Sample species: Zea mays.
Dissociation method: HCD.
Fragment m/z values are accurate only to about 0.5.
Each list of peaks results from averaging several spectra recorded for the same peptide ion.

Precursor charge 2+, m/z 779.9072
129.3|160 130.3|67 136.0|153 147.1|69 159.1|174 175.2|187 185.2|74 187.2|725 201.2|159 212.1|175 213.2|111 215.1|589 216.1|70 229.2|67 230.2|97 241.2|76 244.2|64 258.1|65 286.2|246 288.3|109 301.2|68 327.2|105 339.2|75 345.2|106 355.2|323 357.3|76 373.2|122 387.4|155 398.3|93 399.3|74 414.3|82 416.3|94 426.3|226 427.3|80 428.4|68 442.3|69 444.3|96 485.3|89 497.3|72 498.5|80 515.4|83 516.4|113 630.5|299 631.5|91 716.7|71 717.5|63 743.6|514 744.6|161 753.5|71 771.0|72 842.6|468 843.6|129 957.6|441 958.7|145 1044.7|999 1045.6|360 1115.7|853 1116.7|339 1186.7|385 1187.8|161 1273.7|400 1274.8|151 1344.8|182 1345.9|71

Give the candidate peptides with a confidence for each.
DVASAASDVLNEVIR 0.99

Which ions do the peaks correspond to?
175.2  y1
288.3  y2
387.4  y3
516.4  y4
630.5  y5
743.6  y6
842.6  y7
957.6  y8
1044.7  y9
1115.7  y10
1186.7  y11
1273.7  y12
1344.8  y13
215.1  b2
286.2  b3
373.2  b4
444.3  b5
515.4  b6
498.5  y4-H2O
355.2  b4-H2O
426.3  b5-H2O
497.3  b6-H2O
187.2  a2
258.1  a3
345.2  a4
416.3  a5
771.0  parent-H2O^2
427.3  b5-H2O+i
631.5  y5+i
744.6  y6+i
843.6  y7+i
958.7  y8+i
1045.6  y9+i
1116.7  y10+i
1187.8  y11+i
1274.8  y12+i
1345.9  y13+i

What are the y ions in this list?
y1, y2, y3, y4, y5, y6, y7, y8, y9, y10, y11, y12 and y13.

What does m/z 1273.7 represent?
At m/z 1273.7: y12, corresponding to the last 12 residues (SAASDVLNEVIR), charge 1+.

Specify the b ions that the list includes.
b2, b3, b4, b5 and b6.